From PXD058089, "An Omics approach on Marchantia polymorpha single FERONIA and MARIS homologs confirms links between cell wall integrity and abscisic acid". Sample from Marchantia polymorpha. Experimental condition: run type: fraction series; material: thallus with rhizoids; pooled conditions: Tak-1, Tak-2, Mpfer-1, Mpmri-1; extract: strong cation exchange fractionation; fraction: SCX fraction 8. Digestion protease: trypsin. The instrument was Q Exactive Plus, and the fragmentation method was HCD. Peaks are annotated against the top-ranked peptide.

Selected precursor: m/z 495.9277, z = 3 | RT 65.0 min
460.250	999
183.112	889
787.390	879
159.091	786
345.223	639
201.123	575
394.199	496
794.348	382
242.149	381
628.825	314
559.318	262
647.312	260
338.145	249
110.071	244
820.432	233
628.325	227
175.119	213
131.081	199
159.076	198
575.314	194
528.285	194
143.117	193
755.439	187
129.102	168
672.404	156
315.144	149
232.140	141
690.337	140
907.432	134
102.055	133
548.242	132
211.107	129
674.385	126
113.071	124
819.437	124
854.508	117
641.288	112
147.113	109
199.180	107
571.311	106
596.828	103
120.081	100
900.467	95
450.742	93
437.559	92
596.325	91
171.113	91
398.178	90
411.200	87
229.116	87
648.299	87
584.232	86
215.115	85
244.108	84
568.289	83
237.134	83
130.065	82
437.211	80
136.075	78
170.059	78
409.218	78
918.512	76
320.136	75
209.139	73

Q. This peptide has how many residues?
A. Its length is 14 residues.

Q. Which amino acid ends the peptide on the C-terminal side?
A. Lysine (K)

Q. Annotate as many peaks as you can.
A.
- 147.113: y1
- 575.314: y5
- 690.337: y6
- 787.390: y7
- 394.199: y7²⁺
- 900.467: y8
- 450.742: y8²⁺
- 571.311: y11²⁺
- 159.076: b2
- 129.102: y1-H2O
- 568.289: b6-H2O
- 131.081: a2
- 242.149: GAL internal
- 315.144: WGA internal
- 641.288: PDGENK internal
- 102.055: immonium E
- 159.091: immonium W

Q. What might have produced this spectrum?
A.
1. GTWGALLPDGENKK: 0.99

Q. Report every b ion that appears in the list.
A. b2.

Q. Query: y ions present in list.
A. y1, y5, y6, y7, y8 and y11.